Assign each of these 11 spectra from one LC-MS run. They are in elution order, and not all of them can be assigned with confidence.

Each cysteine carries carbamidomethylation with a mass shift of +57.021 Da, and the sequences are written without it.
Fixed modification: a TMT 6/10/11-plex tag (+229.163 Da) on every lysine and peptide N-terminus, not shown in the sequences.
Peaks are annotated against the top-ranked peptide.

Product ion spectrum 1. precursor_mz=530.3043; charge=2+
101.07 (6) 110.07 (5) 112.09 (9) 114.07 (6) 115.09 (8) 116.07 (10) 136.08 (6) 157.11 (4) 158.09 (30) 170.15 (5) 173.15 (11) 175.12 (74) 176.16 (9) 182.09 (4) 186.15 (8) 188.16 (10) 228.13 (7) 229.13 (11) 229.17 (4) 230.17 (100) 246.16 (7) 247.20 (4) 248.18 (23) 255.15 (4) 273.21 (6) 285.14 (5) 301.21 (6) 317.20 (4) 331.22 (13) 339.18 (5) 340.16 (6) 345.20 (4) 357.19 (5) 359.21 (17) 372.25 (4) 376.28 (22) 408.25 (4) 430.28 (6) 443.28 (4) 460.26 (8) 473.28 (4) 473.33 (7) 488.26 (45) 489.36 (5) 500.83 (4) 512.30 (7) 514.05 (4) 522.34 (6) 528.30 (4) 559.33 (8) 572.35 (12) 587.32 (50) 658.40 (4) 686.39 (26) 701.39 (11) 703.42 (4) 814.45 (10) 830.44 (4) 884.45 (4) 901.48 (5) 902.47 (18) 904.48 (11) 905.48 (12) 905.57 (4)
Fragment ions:
175.12	y1 +R
246.16	y2 +A
473.28	y4 +VQ
572.35	y5 +V
701.39	y6 +E
359.21	b1 +E
488.26	b2 +E
587.32	b3 +V
686.39	b4 +V
814.45	b5 +Q
157.11	y1-H2O
158.09	y1-NH3
229.13	y2-NH3
357.19	y3-NH3
331.22	a1
460.26	a2
559.33	a3
658.40	a4
228.13	int. VQ
101.07	Q immonium
112.09	R-NH3 immonium
230.17	tag ion
Proposed sequence: EEVVQAR
Confidence: fairly confident, 90%
Also possible: none found
Matched intensity: 61%; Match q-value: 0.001

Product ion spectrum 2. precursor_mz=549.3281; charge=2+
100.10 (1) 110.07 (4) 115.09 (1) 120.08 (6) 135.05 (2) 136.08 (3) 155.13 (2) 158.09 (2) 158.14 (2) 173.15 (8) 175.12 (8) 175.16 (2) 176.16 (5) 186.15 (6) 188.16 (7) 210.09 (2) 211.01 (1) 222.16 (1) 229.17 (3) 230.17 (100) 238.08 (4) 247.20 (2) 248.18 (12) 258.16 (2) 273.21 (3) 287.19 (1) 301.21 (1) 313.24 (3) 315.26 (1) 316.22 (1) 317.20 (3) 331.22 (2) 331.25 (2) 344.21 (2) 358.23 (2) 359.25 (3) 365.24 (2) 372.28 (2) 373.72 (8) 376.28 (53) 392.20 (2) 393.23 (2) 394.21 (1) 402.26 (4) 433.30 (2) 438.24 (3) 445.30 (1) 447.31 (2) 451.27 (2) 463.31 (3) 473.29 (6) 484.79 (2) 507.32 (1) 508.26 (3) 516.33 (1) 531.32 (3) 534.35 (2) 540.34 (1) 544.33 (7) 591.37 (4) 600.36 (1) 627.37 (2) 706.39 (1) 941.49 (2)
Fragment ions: -
Proposed sequence: none found

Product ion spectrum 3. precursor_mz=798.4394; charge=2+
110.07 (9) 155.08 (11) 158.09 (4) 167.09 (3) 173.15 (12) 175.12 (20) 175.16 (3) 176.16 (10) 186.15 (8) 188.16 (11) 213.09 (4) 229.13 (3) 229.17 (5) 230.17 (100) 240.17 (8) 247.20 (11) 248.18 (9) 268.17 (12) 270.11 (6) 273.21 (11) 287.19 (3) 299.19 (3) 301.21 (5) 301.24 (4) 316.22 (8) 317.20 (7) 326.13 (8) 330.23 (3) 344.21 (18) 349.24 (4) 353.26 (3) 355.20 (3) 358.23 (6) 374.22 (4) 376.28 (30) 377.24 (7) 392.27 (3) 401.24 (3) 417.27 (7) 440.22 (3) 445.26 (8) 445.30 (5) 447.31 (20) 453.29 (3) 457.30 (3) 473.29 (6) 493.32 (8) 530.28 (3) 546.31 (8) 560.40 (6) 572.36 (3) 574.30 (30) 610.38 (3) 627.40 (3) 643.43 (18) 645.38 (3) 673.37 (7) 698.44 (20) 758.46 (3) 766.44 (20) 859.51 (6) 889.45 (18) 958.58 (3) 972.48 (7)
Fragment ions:
376.28	y1 +K
447.31	y2 +A
560.40	y3 +I
344.21	b1 +N
445.26	b2 +T
574.30	b3 +E
673.37	b4 +V
889.45	b6 +TD
643.43	y4-CH4SO
758.46	y5-CH4SO
859.51	y6-CH4SO
958.58	y7-CH4SO
972.48	b7-CH4SO
316.22	a1
417.27	a2
546.31	a3
645.38	a4
766.44	precursor-CH4SO²⁺
230.17	tag ion
Proposed sequence: NTEVTDM(ox)IAK
Confidence: fairly confident, 90%
Also possible: none found
Matched intensity: 53%; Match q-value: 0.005

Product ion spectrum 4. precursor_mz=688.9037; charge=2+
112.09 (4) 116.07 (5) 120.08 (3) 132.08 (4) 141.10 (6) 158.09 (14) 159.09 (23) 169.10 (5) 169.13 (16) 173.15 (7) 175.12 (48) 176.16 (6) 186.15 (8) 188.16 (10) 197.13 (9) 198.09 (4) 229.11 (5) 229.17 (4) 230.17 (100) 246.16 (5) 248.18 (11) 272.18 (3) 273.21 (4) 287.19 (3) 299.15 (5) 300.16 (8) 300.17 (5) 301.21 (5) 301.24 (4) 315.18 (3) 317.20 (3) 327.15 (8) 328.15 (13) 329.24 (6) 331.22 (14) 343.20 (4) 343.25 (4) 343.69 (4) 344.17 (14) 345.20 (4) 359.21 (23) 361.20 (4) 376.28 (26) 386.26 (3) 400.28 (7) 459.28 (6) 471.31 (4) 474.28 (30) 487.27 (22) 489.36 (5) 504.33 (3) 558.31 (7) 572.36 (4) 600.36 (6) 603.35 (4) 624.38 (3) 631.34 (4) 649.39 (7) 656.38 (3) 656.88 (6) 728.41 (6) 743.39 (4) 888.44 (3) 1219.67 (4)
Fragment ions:
376.28	y1 +K
489.36	y2 +L
649.39	y3 +C
359.21	b1 +E
487.27	b2 +Q
600.36	b3 +L
728.41	b4 +Q
888.44	b5 +C
331.22	a1
459.28	a2
572.36	a3
230.17	tag ion
Proposed sequence: EQLQCLK
Confidence: leaning, 75%
Also possible: something unlisted (doubtful, 25%)

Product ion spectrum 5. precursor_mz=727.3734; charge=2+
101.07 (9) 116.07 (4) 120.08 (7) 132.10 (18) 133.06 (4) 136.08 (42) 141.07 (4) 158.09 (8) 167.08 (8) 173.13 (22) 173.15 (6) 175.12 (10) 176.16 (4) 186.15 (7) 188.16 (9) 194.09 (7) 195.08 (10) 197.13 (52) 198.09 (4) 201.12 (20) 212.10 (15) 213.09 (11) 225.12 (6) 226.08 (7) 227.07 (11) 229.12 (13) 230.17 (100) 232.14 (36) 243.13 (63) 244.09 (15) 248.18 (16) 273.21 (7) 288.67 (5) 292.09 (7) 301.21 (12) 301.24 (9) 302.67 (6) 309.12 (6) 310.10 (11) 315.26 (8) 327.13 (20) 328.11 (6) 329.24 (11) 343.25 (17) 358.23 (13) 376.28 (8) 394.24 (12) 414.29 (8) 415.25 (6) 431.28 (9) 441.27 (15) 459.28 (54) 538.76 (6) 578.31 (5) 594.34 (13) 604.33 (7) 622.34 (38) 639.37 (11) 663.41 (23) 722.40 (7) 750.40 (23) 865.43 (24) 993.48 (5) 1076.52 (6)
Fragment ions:
132.10	y1 +L
301.21	b1 +A
358.23	b2 +G
459.28	b3 +T
622.34	b4 +Y
750.40	b5 +Q
865.43	b6 +D
993.48	b7 +Q
243.13	y2-H2O
441.27	b3-H2O
604.33	b4-H2O
1076.52	b8-H2O
273.21	a1
431.28	a3
594.34	a4
722.40	a5
101.07	Q immonium
136.08	Y immonium
230.17	tag ion
Proposed sequence: AGTYQDQTVEL
Confidence: fairly confident, 95%
Also possible: none found
Matched intensity: 48%; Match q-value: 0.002

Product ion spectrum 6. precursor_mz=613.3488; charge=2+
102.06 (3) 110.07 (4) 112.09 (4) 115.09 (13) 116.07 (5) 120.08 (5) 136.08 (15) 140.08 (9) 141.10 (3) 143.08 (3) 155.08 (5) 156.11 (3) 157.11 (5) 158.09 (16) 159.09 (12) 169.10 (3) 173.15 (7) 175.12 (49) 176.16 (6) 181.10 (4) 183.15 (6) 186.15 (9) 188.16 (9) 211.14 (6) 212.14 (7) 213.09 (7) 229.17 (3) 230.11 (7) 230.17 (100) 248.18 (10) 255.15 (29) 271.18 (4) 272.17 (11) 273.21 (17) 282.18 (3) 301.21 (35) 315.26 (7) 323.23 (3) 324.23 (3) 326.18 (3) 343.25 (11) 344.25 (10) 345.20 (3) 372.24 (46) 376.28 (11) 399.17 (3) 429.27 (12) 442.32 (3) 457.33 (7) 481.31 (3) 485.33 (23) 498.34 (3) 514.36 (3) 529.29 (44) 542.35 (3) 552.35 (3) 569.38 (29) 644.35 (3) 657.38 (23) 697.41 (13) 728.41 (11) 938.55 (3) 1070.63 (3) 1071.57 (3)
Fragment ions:
175.12	y1 +R
272.17	y2 +P
529.29	y4 +WA
301.21	b1 +A
372.24	b2 +A
485.33	b3 +I
697.41	b5 +PD
157.11	y1-H2O
158.09	y1-NH3
255.15	y2-NH3
326.18	y3-NH3
273.21	a1
344.25	a2
457.33	a3
141.10	int. AP-CO
169.10	int. AP
183.15	int. IP-CO
211.14	int. IP
213.09	int. PD
282.18	int. AIP
399.17	int. PDW
112.09	R-NH3 immonium
159.09	W immonium
230.17	tag ion
Proposed sequence: AAIPDWAPR
Confidence: leaning, 80%
Also possible: something unlisted (doubtful, 20%)

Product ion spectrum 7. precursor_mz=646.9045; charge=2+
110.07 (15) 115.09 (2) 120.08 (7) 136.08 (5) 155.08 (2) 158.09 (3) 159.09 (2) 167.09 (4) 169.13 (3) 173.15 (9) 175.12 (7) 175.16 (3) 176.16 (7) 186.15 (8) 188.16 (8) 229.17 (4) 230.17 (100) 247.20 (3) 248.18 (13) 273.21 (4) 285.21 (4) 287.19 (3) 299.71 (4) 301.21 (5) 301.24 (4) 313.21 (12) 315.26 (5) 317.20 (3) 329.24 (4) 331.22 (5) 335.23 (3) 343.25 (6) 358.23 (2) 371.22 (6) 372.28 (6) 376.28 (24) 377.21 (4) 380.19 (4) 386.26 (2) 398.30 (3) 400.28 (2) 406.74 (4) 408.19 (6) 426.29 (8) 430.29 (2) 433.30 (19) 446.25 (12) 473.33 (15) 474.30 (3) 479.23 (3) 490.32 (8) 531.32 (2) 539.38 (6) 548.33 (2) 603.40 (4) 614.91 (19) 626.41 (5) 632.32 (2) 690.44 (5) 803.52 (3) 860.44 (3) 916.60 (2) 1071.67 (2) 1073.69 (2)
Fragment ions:
376.28	y1 +K
433.30	y2 +G
490.32	y3 +G
603.40	y4 +L
690.44	y5 +S
803.52	y6 +L
916.60	y7 +I
377.21	b1 +M(ox)
426.29	b2-CH4SO
539.38	b3-CH4SO
626.41	b4-CH4SO
614.91	precursor-CH4SO²⁺
230.17	tag ion
Proposed sequence: M(ox)ILSLGGK
Confidence: fairly confident, 95%
Also possible: none found
Matched intensity: 45%; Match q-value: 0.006

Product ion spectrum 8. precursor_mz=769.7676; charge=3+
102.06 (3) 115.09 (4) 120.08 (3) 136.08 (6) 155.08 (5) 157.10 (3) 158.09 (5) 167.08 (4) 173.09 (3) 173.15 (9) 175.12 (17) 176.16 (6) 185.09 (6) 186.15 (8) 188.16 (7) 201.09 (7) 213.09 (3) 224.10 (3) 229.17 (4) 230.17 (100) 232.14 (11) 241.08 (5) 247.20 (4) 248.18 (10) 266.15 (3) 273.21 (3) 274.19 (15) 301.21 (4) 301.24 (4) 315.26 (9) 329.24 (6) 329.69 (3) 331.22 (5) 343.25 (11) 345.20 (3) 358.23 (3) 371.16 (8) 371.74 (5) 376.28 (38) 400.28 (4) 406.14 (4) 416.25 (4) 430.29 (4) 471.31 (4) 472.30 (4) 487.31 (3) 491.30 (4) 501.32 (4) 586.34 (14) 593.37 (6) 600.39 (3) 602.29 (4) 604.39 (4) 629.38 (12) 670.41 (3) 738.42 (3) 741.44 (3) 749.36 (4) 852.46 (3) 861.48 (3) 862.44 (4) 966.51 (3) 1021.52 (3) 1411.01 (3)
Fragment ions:
376.28	y1 +K
491.30	y2 +D
604.39	y3 +I
1021.52	y7
861.48	y11²⁺
343.25	b1 +I
471.31	b2 +Q
586.34	b3 +D
472.30	b4²⁺ +K
593.37	b6²⁺ +LE
852.46	b11²⁺
966.51	b13²⁺ +ID
315.26	a1
600.39	int. KLE
102.06	E immonium
230.17	tag ion
Proposed sequence: IQDKLETGCAEIDK
Confidence: confident, 99%
Also possible: none found
Matched intensity: 46%; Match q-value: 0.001

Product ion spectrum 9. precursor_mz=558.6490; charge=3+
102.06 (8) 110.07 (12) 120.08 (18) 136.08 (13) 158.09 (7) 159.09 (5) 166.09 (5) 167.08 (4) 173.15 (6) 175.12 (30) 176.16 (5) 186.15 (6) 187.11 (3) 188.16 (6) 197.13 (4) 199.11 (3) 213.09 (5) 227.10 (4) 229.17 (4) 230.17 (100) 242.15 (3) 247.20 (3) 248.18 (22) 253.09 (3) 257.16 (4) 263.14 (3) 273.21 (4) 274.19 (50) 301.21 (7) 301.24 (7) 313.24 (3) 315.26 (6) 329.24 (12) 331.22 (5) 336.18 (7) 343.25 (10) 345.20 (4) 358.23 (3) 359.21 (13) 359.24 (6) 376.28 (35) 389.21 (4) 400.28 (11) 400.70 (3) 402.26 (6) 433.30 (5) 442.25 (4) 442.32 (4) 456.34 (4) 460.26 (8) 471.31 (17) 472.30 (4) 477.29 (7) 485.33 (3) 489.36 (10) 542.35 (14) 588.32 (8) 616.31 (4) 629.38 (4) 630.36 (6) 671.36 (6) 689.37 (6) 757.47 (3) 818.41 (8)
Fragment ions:
175.12	y1 +R
274.19	y2 +V
389.21	y3 +D
630.36	y5 +QL
359.21	b1 +E
460.26	b2 +T
588.32	b3 +Q
689.37	b4 +T
818.41	b5 +E
158.09	y1-NH3
257.16	y2-NH3
442.25	b2-H2O
671.36	b4-H2O
331.22	a1
102.06	E immonium
230.17	tag ion
Proposed sequence: ETQTELLQLDVR
Confidence: confident, 99%
Also possible: none found
Matched intensity: 44%; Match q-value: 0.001

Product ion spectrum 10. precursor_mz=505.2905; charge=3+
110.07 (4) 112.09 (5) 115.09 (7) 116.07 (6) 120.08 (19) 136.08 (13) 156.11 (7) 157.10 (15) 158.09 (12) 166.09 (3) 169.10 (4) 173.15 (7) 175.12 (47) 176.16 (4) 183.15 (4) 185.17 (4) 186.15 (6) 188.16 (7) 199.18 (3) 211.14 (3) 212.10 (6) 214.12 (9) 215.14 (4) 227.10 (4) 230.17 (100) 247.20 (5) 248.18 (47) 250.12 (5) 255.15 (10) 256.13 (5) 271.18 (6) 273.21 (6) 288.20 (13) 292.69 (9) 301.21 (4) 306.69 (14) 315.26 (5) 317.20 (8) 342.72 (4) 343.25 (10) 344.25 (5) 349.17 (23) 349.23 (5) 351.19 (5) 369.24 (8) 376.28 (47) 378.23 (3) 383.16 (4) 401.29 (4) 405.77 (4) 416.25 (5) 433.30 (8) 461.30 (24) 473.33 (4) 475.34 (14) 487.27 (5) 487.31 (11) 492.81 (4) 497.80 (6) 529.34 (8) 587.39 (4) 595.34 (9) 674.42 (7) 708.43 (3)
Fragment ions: -
Proposed sequence: no confident match

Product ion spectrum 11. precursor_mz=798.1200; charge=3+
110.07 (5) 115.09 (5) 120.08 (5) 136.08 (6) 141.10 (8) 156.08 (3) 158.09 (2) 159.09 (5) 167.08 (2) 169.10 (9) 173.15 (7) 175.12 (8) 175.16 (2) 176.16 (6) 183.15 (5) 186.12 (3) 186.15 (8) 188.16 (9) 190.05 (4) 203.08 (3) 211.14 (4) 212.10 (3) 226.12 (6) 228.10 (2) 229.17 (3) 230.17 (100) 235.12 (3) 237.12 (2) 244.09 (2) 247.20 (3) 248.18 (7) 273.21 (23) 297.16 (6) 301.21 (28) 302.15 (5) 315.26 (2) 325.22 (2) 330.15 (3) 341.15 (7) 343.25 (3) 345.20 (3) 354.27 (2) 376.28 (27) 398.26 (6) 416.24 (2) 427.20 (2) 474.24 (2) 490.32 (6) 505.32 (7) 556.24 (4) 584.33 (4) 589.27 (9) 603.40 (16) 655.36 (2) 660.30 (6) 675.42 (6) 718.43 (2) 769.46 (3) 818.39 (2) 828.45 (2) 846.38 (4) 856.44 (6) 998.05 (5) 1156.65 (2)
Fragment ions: -
Proposed sequence: unknown

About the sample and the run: The sample analysed here came from Emiliania huxleyi. Digested with trypsin. Fragment spectra were generated by HCD and measured on Q Exactive HF.